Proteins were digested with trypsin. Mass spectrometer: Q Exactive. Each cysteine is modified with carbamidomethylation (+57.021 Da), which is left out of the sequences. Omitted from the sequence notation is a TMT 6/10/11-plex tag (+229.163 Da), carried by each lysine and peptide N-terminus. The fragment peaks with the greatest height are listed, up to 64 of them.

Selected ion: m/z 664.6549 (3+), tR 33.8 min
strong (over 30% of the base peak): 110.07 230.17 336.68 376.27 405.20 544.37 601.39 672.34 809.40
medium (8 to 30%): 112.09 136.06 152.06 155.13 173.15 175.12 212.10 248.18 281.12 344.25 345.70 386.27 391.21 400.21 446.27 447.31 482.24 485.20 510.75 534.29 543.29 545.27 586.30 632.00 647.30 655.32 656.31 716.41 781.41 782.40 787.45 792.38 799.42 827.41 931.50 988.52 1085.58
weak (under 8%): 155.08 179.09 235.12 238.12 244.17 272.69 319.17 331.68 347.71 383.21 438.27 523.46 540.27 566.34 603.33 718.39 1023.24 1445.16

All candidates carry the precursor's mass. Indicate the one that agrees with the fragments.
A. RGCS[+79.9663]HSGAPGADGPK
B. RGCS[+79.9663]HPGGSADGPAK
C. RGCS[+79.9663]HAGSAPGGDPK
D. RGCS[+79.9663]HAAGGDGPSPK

B, peptide RGCS[+79.9663]HPGGSADGPAK.

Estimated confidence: high, 99%
Peaks accounted for: {"376.27": "y1", "447.31": "y2", "544.37": "y3", "272.69": "y3++", "601.39": "y4", "716.41": "y5", "787.45": "y6", "931.50": "y8", "988.52": "y9", "1085.58": "y10", "543.29": "y10++", "386.27": "b1", "603.33": "b3", "534.29": "y10-H2O++", "586.30": "b3-NH3", "672.34": "b4-H3PO4", "336.68": "b4-H3PO4++", "809.40": "b5-H3PO4", "405.20": "b5-H3PO4++", "482.24": "b7-H3PO4++", "510.75": "b8-H3PO4++", "647.30": "b11-H3PO4++", "632.00": "p-H3PO4+++", "155.08": "int. PG", "212.10": "int. PGG", "235.12": "int. HP", "485.20": "int. PGGSAD", "110.07": "imm. H", "112.09": "imm. R-NH3", "230.17": "tag ion"}